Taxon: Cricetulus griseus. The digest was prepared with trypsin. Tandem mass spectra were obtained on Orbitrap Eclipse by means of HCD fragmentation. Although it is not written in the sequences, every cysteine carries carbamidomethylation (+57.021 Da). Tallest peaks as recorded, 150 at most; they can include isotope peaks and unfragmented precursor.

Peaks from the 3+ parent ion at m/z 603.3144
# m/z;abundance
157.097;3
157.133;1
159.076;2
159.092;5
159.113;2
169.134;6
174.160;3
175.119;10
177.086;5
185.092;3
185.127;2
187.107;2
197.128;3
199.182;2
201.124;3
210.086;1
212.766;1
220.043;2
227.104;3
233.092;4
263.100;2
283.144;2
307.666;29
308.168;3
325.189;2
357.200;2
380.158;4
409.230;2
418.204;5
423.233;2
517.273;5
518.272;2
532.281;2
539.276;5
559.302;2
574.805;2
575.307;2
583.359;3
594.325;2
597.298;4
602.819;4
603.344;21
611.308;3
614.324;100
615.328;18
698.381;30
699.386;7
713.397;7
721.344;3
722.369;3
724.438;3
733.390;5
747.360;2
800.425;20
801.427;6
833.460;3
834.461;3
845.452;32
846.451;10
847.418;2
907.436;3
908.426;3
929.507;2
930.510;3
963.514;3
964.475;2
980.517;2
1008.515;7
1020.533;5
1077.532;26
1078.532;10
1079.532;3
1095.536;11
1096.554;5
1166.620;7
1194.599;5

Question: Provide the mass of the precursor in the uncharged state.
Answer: 1806.921 Da = 3 × (m/z − 1.00728).

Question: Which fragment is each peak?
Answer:
159.113 → internal-SV-CO
169.134 → internal-VP-CO
175.119 → y1
187.107 → internal-SV
197.128 → internal-VP
263.100 → internal-DF
307.666 → y5²⁺
308.168 → y5²⁺ M+1
325.189 → internal-PVQ
357.200 → y6²⁺
418.204 → y3
423.233 → b7²⁺
517.273 → y4
518.272 → y4 M+1
539.276 → b9-H2O²⁺
583.359 → b5
597.298 → y5-NH3
614.324 → y5
615.328 → y5 M+1
698.381 → b6
699.386 → b6 M+1
713.397 → y6
800.425 → y7
801.427 → y7 M+1
845.452 → b7
846.451 → b7 M+1
980.517 → a8
1008.515 → b8
1077.532 → b9-H2O
1078.532 → b9-H2O M+1
1079.532 → b9-H2O M+2
1095.536 → b9
1166.620 → a10
1194.599 → b10

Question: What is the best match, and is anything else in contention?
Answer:
* VRDVLDFYSVPVQDR 99%

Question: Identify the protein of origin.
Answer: Large ribosomal subunit protein mL50 (Mrpl50, A0A3L7I2Z5), residues 124 to 138.

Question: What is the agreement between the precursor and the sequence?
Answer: Computed m/z 603.3161, giving -2.8 ppm error.

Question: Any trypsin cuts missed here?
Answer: The number of missed sites is 1: after R2.

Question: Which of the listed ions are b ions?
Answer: b5, b6, b7, b8, b9 and b10.